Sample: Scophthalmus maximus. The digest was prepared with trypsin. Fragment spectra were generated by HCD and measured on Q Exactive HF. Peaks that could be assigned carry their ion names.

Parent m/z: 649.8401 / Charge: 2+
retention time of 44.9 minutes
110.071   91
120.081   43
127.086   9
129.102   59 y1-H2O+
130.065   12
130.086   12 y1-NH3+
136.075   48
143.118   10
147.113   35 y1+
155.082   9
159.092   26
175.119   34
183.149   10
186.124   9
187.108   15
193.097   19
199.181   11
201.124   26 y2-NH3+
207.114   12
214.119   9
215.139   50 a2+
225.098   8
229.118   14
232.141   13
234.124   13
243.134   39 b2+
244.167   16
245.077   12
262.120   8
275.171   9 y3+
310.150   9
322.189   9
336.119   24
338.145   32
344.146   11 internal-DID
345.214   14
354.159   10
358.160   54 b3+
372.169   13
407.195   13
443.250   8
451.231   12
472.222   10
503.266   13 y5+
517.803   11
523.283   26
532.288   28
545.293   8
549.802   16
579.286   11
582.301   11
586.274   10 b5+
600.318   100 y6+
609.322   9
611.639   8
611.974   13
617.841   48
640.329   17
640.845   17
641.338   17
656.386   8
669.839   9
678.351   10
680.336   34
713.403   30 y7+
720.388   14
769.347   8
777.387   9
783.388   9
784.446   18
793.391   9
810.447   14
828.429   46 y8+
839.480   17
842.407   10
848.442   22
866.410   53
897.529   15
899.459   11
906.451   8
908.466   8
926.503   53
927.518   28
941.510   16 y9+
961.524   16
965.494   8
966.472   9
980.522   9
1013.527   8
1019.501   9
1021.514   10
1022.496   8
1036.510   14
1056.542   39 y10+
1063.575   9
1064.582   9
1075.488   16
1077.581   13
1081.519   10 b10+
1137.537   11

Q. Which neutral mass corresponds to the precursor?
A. A neutral mass of 1297.666 Da follows from (m/z − 1.00728) × 2.

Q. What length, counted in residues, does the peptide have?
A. A total of 12 residues.

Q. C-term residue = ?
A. Lysine (K)

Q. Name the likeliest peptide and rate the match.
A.
#1 LEDIDLPPMGAK: 99%
Apparently also in the isolation window: YGDVWGLYDGR [z=2] - y1+ 175.12, y2+ 232.14, b3+ 336.12, y6+ 680.34, y7+ 866.41, y10+ 1137.54